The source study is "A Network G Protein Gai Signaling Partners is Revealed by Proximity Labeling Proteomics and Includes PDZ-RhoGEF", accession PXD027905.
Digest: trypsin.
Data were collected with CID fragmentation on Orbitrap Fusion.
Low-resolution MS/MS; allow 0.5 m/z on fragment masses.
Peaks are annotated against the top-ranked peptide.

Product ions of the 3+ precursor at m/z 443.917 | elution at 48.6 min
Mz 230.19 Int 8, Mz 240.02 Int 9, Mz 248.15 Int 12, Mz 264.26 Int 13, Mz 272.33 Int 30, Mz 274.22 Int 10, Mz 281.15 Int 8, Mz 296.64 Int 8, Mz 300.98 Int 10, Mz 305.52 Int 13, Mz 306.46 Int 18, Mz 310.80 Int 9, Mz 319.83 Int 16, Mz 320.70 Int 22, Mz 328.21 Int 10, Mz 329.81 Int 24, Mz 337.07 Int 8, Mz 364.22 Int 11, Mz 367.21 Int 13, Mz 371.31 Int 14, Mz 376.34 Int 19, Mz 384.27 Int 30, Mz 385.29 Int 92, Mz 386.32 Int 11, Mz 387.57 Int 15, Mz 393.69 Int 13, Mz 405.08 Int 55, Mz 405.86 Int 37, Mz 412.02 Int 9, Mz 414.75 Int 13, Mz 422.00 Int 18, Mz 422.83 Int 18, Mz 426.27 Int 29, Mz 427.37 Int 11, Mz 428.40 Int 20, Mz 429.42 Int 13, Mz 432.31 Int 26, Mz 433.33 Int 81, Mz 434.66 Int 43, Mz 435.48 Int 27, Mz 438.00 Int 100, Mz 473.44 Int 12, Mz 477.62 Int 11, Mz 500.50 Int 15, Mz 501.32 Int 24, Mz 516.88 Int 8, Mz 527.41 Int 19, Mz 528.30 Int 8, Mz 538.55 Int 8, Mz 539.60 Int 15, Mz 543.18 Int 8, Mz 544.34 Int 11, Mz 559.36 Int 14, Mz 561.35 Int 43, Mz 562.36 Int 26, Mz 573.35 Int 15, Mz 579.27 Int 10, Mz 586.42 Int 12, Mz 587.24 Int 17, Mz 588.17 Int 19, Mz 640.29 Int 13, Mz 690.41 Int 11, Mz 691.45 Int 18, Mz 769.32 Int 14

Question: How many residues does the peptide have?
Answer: Peptide length = 7 residues.

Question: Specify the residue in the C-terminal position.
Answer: Lysine (K)

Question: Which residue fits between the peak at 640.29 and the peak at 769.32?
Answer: gap=129.03; residue=glutamate (E); residue mass=129.04

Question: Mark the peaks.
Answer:
| m/z | ion |
|---|---|
| 438.00 | p-H2O^3 |
| 385.29 | b4^2 |
| 433.33 | y2 |
| 561.35 | y3 |
| 527.41 | b2 |
| 376.34 | y1 |
| 769.32 | b4 |
| 640.29 | b3 |
| 367.21 | b1 |
| 690.41 | y4 |
| 528.30 | b2 isotope |

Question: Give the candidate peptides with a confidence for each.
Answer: [TMT6plex]-HC[Carbamidomethyl]LEQGK[TMT6plex] - 98%

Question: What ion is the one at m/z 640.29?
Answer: Peak at m/z 640.29, assigned b3: the first 3 residues (HCL), charge 1+.

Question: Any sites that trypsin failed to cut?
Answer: No, none.

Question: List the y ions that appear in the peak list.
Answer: y1, y2, y3 and y4.